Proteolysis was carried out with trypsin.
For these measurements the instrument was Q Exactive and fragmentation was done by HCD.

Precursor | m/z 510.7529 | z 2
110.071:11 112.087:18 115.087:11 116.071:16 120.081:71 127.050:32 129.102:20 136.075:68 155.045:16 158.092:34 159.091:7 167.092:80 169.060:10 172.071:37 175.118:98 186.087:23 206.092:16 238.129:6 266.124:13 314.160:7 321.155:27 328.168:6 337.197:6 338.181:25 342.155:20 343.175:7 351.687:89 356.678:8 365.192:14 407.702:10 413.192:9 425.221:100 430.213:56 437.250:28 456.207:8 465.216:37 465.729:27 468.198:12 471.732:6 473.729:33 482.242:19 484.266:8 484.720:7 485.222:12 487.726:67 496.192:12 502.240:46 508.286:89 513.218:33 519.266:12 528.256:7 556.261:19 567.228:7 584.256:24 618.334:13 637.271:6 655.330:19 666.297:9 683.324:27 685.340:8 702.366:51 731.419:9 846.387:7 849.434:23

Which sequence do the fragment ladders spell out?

The precursor, m/z 510.7529 with charge state 2+, has neutral mass 1019.491 Da.

y ladder, read from the C-terminal end, beginning with water plus a proton (19.018):
y1 175.118: +156.100 = R
y2 338.181: +163.063 = Y
y3 437.250: +99.069 = V
y4 508.286: +71.036 = A
y5 702.366: +194.080 = H(+57.02)
y6 849.434: +147.068 = F
Whole peptide (MH+) minus the last y ion: 171.06 = possibly G + N (order not shown)

Stepping through the b ions from the N-terminus, beginning from a proton (1.007):
b2 172.071: +171.064 = possibly G + N (order not shown)
b(n) 513.218: +341.147 = an unresolved gap
b(n) 584.256: +71.038 = A
b(n) 683.324: +99.068 = V
b(n) 846.387: +163.063 = Y
What is left from the last b ion to MH+ less water: 156.10 = R

These steps get as far as [gap 171.064]FH[Carbamidomethyl]AVYR, leaving the gaps open.

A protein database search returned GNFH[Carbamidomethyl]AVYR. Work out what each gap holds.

GN accounts for the 171.064 gap (calc. 171.064).
Calculated mass 1019.494 Da; observed 1019.491 Da.

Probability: 0.90
Fragment annotation: 110.071 [imm H]; 112.087 [imm R-NH3]; 120.081 [imm F]; 136.075 [imm Y]; 155.045 [b2-NH3]; 158.092 [y1-NH3]; 172.071 [b2]; 175.118 [y1]; 238.129 [internal H[Carbamidomethyl]A-CO]; 266.124 [internal H[Carbamidomethyl]A]; 314.160 [internal FH[Carbamidomethyl]-CO]; 321.155 [y2-NH3]; 338.181 [y2]; 342.155 [internal FH[Carbamidomethyl]]; 343.175 [y5-NH3^2]; 351.687 [y5^2]; 365.192 [internal H[Carbamidomethyl]AV]; 413.192 [internal FH[Carbamidomethyl]A]; 425.221 [y6^2]; 437.250 [y3]; 473.729 [y7-NH3^2]; 482.242 [y7^2]; 485.222 [a4]; 496.192 [b4-NH3]; 502.240 [parent-NH3^2]; 508.286 [y4]; 513.218 [b4]; 528.256 [internal H[Carbamidomethyl]AVY]; 556.261 [a5]; 567.228 [b5-NH3]; 584.256 [b5]; 655.330 [a6]; 666.297 [b6-NH3]; 683.324 [b6]; 685.340 [y5-NH3]; 702.366 [y5]; 846.387 [b7]; 849.434 [y6]